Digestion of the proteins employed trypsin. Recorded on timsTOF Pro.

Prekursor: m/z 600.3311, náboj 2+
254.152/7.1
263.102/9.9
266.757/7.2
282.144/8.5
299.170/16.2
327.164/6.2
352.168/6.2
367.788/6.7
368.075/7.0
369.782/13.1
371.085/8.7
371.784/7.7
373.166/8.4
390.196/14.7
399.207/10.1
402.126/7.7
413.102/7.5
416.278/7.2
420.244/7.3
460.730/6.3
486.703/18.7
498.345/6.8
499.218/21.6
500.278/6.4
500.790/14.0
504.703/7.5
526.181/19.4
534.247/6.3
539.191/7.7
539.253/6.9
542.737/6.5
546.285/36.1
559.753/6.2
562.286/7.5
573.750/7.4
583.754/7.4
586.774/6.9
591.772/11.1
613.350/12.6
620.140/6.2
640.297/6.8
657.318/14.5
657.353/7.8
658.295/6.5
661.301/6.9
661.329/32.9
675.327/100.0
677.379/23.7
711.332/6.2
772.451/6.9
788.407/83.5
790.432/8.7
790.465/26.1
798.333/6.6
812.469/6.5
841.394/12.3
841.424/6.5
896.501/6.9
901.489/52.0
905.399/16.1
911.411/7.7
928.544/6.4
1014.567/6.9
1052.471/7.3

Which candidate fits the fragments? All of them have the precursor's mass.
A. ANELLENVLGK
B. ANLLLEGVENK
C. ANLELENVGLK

Option B. Matches (b and y ions) = 2 for A, 7 for B and 4 for C.

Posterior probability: 0.99
Peaks accounted for: 675.327: y(6), 788.407: y(7), 901.489: y(8), 546.285: y(5), 299.170: b(3), 390.196: y(3), 657.318: y(6)-H2O, 282.144: b(3)-NH3, 373.166: y(3)-NH3, 1014.567: y(9), 658.295: y(6)-NH3